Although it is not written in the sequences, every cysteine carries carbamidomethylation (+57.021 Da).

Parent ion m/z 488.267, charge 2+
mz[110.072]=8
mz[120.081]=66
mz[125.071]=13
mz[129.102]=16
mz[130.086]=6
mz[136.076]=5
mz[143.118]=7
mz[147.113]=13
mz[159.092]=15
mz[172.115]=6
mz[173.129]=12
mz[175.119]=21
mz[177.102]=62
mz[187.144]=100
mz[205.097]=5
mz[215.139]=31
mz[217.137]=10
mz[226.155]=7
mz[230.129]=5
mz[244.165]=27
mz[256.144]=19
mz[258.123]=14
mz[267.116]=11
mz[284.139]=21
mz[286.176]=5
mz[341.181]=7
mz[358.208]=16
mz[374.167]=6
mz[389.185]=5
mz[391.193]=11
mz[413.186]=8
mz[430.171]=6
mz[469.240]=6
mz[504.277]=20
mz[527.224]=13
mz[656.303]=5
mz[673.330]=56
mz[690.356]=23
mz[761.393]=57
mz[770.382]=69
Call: TLAWISER - 98%
Monoisotopic mass: 974.5185 Da | Bonds covered: 5 of 7 | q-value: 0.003 | Observed mass: 974.519 Da | Residues whose order the peaks leave open: T1-L2, S6-E7
Ions assigned:
175.119	y1+
391.193	y3+
504.277	y4+
690.356	y5+
761.393	y6+
215.139	b2+
286.176	b3+
374.167	y3-NH3+
673.330	y5-NH3+
187.144	a2+
230.129	int. AW-CO
258.123	int. AW
159.092	immonium W

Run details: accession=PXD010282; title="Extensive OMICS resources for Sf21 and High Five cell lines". Species in the dataset: Spodoptera frugiperda and Trichoplusia ni. Conditions of this sample: strain: Sf21; material: cells; extract: tryptic peptides, high pH reversed-phase prefractionated; method: MaxQuant Andromeda peak list, HCD FTMS. Peptides were generated by digestion with trypsin. Peaks come from MaxQuant's processed lists, in which most multiply charged fragments are given as 1+.